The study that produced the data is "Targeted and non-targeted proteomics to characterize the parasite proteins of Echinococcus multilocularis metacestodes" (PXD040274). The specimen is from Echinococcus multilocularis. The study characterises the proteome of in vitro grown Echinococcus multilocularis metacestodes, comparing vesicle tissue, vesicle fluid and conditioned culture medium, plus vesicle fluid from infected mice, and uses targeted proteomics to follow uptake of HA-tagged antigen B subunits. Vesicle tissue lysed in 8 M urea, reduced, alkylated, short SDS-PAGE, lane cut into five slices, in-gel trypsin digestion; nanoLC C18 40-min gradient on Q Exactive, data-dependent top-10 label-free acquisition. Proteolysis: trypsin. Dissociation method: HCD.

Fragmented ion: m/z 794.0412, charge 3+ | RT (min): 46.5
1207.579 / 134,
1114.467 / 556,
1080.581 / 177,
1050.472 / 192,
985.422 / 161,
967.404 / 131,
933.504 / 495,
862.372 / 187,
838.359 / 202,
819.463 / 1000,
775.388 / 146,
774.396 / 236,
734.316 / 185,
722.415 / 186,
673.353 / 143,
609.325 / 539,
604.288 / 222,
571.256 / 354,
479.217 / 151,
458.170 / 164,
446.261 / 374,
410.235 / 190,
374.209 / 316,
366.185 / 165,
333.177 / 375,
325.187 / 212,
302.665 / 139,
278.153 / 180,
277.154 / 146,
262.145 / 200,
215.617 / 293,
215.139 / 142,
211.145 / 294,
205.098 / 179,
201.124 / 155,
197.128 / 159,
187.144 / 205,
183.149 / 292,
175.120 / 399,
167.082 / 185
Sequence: FGVYHSM[Oxidation]FEWFNPLYLADK 99%
Modifications: oxidation on M7; Formula: C116H154N24O29S; Calculated mass: 2379.1034 Da; Explained intensity: 65%; Backbone bonds with an ion: 13 of 18; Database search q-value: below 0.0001; Protein's organism: Echinococcus multilocularis
Labelled peaks:
183.149 → internal PL-28
205.098 → b(2)
211.145 → internal PL
262.145 → y(2)
277.154 → internal LY
325.187 → internal NPL
333.177 → y(3)
374.209 → internal PLY
410.235 → y(7)(2+)
446.261 → y(4)
604.288 → b(5)
609.325 → y(5)
673.353 → internal PLYLAD
722.415 → y(6)
819.463 → y(7)
838.359 → b(7)
933.504 → y(8)
967.404 → b(8)-18
985.422 → b(8)
1050.472 → b(9)-64
1080.581 → y(9)
1114.467 → b(9)